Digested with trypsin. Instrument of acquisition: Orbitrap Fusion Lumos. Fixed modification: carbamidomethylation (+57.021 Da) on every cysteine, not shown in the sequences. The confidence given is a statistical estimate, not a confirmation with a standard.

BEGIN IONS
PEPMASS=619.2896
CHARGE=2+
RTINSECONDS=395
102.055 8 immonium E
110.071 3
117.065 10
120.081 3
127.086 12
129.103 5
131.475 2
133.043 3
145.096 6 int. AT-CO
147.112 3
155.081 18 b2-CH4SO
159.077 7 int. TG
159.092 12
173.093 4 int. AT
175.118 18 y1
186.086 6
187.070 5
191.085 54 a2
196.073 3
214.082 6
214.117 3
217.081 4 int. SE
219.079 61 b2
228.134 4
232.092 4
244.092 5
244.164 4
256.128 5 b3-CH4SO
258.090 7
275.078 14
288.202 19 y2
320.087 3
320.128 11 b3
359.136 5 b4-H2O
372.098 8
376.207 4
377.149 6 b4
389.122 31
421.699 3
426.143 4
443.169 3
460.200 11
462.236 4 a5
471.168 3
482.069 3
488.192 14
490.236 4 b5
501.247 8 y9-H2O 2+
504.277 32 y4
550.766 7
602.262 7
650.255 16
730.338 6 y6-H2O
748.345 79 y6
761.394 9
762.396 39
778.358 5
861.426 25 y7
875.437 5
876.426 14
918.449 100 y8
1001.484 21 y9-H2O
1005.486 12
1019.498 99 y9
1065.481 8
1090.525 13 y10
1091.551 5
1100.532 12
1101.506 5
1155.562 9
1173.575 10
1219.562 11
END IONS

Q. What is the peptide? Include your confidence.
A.
* M(+15.99)ATGIEDSELR - very high, 99%